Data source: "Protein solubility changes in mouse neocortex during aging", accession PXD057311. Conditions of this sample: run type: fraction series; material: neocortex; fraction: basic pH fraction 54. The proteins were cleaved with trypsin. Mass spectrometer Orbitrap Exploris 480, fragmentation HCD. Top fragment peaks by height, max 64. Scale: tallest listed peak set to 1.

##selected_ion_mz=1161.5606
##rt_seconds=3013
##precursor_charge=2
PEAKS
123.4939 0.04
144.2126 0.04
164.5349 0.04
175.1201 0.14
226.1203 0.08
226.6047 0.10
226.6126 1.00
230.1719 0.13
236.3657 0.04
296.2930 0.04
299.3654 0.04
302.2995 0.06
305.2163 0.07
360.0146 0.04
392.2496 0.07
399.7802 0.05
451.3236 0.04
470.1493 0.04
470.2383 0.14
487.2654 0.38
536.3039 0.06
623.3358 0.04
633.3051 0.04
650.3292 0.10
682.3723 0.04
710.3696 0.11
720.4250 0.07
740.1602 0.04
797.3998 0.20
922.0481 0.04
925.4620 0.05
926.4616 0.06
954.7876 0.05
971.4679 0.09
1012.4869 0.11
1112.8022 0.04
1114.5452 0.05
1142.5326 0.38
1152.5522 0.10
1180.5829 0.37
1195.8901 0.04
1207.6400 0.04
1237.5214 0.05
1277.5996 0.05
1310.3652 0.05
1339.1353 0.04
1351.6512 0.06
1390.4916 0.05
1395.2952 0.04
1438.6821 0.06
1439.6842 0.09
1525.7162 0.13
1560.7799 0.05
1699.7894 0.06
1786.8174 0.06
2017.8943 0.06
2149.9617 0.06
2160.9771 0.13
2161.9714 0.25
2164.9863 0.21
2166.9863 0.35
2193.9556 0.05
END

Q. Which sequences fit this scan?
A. [TMTpro]-SGSSSSSSGNPASQFYPQSR
Match confidence: almost certain

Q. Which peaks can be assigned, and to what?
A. {"487.27": "y4", "1142.53": "b10", "1180.58": "y10", "797.40": "b6", "470.24": "y4-NH3", "175.12": "y1", "1525.72": "b14", "710.37": "b5", "1012.49": "y8", "650.33": "y5", "1152.55": "precursor-H2O++", "971.47": "b8", "1439.68": "y13 M+1", "226.12": "internal PQ", "392.25": "b1", "305.22": "cleaved tag", "1699.79": "y16", "1438.68": "y13", "1351.65": "y12", "536.30": "b3", "1786.82": "y17", "1277.60": "y11-NH3", "925.46": "y7", "1114.55": "a10", "682.37": "a5", "623.34": "b4", "633.31": "y5-NH3"}

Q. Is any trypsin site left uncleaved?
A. No.